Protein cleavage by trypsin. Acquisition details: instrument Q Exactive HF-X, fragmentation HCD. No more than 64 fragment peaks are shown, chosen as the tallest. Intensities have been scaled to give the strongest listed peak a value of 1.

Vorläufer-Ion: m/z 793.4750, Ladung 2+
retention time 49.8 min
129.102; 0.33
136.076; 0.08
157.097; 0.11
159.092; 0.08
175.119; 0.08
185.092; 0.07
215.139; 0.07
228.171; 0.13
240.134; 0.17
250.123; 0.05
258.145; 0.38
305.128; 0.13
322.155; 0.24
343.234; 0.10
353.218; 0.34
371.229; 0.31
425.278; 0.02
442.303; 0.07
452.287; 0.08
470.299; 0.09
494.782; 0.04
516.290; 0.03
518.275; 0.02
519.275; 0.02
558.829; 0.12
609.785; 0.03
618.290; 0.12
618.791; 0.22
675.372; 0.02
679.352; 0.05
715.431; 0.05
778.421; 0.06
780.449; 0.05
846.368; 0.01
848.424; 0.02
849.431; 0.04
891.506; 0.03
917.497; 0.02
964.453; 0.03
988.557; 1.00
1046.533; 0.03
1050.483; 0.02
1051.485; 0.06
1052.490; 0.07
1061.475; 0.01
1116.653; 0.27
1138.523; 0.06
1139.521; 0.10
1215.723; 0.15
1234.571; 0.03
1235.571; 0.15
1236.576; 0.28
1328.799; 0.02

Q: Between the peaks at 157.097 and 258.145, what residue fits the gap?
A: Gap: 101.048 | Match: threonine (T) | Residue mass: 101.048

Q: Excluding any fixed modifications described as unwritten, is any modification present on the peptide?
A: Negative.

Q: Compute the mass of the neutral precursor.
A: The calculation (m/z − 1.00728) × 2 returns 1584.935 Da.

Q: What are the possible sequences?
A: GVTIVKPIVYGNVAR (firm)

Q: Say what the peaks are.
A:
- y1+, 175.119
- y5+, 516.290
- y6+, 679.352
- y7+, 778.421
- y8+, 891.506
- y9+, 988.557
- y9++, 494.782
- y10+, 1116.653
- y10++, 558.829
- y11+, 1215.723
- y12+, 1328.799
- y13++, 715.431
- b2+, 157.097
- b3+, 258.145
- b4+, 371.229
- b5+, 470.299
- b3-H2O+, 240.134
- b4-H2O+, 353.218
- b5-H2O+, 452.287
- a2+, 129.102
- a4+, 343.234
- a5+, 442.303
- internal TI, 215.139
- internal VK, 228.171
- Y immonium, 136.076
Another precursor seems to contribute: WYPSSDTTQQGWK (2+, m/z 792.36): y4+ 518.275, y7+ 848.424, y9+ 1050.483, y11+ 1234.571